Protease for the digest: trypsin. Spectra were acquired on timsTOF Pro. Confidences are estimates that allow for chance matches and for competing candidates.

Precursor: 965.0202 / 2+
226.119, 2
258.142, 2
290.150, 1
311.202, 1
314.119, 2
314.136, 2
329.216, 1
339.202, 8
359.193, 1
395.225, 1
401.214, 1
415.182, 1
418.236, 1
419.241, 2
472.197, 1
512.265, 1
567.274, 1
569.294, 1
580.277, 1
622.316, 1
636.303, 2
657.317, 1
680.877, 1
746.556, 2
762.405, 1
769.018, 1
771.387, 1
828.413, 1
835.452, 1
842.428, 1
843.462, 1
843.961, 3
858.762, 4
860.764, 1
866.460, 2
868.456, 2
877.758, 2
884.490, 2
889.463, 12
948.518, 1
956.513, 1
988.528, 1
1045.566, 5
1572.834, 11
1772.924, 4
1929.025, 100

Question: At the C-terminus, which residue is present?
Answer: Arginine [R].

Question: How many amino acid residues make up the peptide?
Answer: Number of residues: 19.

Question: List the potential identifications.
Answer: GVSLPDTTLGVGALTEKDR, confident, 99%

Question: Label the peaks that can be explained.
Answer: {"y2": 290.150, "y3": 418.236, "y8": 889.463, "y9": 988.528, "y10": 1045.566, "y13^2+": 680.877, "y15": 1572.834, "y16^2+": 843.462, "y17": 1772.924, "b6": 569.294, "b8": 771.387, "b9": 884.490, "y3-17": 401.214, "b3-18": 226.119, "b4-18": 339.202, "b9-18": 866.460, "prec-17^2+": 956.513, "prec": 1929.025, "internal PDT": 314.136, "internal TEK": 359.193, "internal PDTT": 415.182}